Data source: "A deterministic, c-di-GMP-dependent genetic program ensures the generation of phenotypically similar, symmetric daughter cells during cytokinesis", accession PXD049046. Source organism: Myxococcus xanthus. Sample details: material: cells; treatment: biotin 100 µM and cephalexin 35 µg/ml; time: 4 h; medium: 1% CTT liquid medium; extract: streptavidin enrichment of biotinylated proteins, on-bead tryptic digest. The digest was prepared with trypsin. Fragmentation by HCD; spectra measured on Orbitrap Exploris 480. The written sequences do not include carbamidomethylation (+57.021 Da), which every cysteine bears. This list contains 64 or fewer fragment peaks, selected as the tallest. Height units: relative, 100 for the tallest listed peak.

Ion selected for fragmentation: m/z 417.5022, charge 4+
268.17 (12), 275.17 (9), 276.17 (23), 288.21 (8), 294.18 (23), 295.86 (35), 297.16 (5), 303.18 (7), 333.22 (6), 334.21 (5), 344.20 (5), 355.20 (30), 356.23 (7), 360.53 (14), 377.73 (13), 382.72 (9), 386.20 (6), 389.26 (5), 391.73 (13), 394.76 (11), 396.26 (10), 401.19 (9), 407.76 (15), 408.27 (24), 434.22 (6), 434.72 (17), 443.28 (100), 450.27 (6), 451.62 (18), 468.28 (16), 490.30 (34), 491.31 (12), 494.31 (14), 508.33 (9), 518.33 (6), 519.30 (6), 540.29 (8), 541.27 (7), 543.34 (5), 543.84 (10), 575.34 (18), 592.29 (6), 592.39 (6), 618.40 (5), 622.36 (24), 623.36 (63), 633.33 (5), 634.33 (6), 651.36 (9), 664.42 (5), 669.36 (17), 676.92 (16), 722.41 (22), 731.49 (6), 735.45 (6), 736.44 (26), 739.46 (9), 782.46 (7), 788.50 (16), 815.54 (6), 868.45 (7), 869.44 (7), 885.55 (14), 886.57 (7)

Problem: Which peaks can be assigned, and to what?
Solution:
- 294.18: y2
- 490.30: y4
- 618.40: y5
- 731.49: y6
- 788.50: y7
- 394.76: y7²⁺
- 885.55: y8
- 443.28: y8²⁺
- 295.86: y8³⁺
- 676.92: y12²⁺
- 451.62: y12³⁺
- 494.31: y13³⁺
- 541.27: b5
- 669.36: b6
- 391.73: b7²⁺
- 491.31: y9-NH3²⁺
- 297.16: b3-H2O
- 651.36: b6-H2O
- 382.72: b7-H2O²⁺
- 268.17: IPG internal
- 344.20: PVF internal
- 355.20: KPE internal
- 396.26: KIPG internal
- 468.28: PEKI internal
- 622.36: PEKIPG internal

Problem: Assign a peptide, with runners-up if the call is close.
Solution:
  N[+0.9840]AKPEKIPGLKPVFK - 95%